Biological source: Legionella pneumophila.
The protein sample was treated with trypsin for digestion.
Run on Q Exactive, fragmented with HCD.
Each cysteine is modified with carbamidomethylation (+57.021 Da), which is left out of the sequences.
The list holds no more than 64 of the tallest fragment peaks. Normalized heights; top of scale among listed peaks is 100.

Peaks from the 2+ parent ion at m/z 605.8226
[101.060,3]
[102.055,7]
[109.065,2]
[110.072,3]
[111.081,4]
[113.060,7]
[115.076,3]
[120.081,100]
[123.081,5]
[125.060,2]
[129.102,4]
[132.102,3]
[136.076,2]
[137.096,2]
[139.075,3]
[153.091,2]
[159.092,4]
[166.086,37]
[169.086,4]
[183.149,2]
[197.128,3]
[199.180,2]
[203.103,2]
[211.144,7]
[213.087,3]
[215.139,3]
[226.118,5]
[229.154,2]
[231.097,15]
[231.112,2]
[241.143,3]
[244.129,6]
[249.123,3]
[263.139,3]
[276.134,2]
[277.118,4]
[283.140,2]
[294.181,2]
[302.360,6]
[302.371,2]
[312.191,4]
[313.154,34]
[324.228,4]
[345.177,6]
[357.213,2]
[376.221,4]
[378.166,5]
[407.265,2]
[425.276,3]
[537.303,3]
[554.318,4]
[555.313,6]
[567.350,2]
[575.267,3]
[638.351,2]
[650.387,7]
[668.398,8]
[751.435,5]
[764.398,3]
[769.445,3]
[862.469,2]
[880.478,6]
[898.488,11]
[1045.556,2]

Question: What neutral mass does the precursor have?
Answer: 1209.631 Da, the result of (m/z minus 1.00728) times 2.

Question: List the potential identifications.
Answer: DKTPLITEFF - 99%

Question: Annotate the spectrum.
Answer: 102.055 Imm-E | 120.081 Imm-F | 166.086 y1 | 183.149 int PL-CO | 197.128 int IT-H2O | 203.103 int TE-CO | 211.144 int PL | 213.087 int TE-H2O | 215.139 int IT | 226.118 b2-H2O | 231.097 int TE | 244.129 b2 | 249.123 int EF-CO | 277.118 int EF | 294.181 int TPL-H2O | 312.191 int TPL | 313.154 y2 | 324.228 int PLI | 345.177 b3 | 376.221 b7-H2O^2+ | 378.166 int TEF | 425.276 int TPLI | 537.303 b5-H2O | 554.318 int PLITE | 555.313 b5 | 650.387 b6-H2O | 668.398 b6 | 751.435 b7-H2O | 769.445 b7 | 880.478 b8-H2O | 898.488 b8 | 1045.556 b9

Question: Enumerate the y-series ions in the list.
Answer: y1 and y2.